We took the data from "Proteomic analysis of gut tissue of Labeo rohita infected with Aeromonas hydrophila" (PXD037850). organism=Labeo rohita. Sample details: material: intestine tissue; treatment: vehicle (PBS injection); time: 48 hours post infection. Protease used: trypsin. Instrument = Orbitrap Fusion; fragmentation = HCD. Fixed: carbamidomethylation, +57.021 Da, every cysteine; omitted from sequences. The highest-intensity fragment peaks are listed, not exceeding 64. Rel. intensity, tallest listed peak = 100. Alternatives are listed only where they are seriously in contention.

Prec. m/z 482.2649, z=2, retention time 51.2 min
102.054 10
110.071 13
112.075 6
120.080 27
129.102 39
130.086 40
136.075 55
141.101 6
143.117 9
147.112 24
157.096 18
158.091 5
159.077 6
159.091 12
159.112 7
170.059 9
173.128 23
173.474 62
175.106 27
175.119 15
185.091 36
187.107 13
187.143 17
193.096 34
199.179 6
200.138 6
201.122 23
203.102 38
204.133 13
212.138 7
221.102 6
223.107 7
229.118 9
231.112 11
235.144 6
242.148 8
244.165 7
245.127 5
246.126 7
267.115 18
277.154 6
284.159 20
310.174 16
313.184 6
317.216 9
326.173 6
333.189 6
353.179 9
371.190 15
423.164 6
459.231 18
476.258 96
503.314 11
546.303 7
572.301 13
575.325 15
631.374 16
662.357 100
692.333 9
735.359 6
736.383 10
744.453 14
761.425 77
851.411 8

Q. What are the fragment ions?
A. y1 +R at 175.119, y4 +PFG at 476.258, y5 +V at 575.325, y6 +S at 662.357, y7 +V at 761.425, b2 +TT at 203.102, y1-17 at 158.091, y4-17 at 459.231, b2-18 at 185.091, b3-18 at 284.159, b4-18 at 371.190, a2 at 175.106, internal-VS-28 at 159.112, internal-TV-28 at 173.128, internal-VS at 187.107, internal-TV at 201.122, internal-PF at 245.127, imm F at 120.080

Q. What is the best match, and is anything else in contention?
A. TTVSVPFGR (prob. 99%)